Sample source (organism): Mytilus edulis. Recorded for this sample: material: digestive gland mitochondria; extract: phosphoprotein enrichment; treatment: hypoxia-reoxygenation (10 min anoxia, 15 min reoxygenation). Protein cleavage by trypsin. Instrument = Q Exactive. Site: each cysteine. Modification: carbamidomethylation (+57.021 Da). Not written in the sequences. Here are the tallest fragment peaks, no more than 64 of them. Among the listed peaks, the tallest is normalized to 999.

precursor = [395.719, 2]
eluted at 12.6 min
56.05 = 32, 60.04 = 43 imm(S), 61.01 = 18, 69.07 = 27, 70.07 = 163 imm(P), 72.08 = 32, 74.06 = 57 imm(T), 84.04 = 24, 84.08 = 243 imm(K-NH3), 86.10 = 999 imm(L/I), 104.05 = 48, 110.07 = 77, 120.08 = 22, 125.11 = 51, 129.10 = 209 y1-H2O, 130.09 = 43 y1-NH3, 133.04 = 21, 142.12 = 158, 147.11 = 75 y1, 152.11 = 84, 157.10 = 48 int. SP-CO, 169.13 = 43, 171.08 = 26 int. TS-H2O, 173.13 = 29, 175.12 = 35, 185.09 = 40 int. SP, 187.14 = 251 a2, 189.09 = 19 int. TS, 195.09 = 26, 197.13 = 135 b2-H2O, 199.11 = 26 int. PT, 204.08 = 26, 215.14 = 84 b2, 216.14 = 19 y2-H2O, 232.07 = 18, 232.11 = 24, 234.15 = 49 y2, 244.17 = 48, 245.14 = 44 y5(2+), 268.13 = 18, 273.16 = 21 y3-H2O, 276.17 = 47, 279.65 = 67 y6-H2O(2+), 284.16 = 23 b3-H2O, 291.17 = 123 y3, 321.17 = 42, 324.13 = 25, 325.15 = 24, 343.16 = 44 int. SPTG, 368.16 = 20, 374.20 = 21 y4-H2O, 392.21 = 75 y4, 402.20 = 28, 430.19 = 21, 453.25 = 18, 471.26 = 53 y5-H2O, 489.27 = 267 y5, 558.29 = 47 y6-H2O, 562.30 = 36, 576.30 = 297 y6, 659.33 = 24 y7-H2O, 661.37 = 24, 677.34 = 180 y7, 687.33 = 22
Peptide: LTSPTGSK (0.99)
Modifications: none
Calculated mass: 789.4232 Da
Intensity explained: 77%
Backbone bonds with an ion: 7 of 7
Protein match: PHB2 (MEDL_23661, A0A8S3RSP0)
Neutral mass: 789.423 Da
Stretches of unproven order: none